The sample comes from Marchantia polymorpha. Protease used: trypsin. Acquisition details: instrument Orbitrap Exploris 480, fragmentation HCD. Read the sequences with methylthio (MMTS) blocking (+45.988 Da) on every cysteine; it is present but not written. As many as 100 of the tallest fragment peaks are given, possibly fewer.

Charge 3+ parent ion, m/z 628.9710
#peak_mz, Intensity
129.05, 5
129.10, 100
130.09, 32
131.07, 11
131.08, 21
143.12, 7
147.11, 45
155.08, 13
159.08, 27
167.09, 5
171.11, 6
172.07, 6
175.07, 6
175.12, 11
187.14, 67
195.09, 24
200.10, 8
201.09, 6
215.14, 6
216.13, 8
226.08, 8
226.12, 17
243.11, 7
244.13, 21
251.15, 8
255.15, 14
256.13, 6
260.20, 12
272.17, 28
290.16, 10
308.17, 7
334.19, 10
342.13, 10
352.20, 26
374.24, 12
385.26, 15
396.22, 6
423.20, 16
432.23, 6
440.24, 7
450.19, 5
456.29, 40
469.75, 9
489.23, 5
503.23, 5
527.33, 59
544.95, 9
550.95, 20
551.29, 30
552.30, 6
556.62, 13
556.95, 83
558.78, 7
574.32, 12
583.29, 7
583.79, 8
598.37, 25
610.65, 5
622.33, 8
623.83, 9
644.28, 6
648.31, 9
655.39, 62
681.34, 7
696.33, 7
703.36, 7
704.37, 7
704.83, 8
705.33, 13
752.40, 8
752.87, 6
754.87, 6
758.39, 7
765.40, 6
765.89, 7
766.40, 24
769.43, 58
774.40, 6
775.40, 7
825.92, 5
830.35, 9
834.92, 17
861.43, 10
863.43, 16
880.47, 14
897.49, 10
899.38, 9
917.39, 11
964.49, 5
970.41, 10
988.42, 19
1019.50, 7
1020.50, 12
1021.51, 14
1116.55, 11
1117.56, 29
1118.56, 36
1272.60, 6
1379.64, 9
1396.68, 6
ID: TGN[Deamidated]SKPEDSAQNGAAALPR
Est. probability: 95%
Elemental formula: C76H125N25O31; Error: -3.3 ppm; Intensity explained: 32%; Bonds covered: 13 of 18; Order not shown by the fragments: T1-G2, N3-K5, P6-D8
Peak annotations: 131.08 (a2), 159.08 (b2), 175.12 (y1), 200.10 (int GAA), 243.11 (int NGA), 255.15 (y2-NH3), 272.17 (y2), 342.13 (int PED), 385.26 (y3), 450.19 (b9-H2O++), 456.29 (y4), 489.23 (b5), 527.33 (y5), 598.37 (y6), 644.28 (b13++), 655.39 (y7), 752.40 (y8-NH3), 769.43 (y8), 830.35 (b8), 880.47 (y9-NH3), 897.49 (y9), 899.38 (b9-H2O), 917.39 (b9), 970.41 (b10-H2O), 988.42 (b10), 1379.64 (y14-NH3), 1396.68 (y14)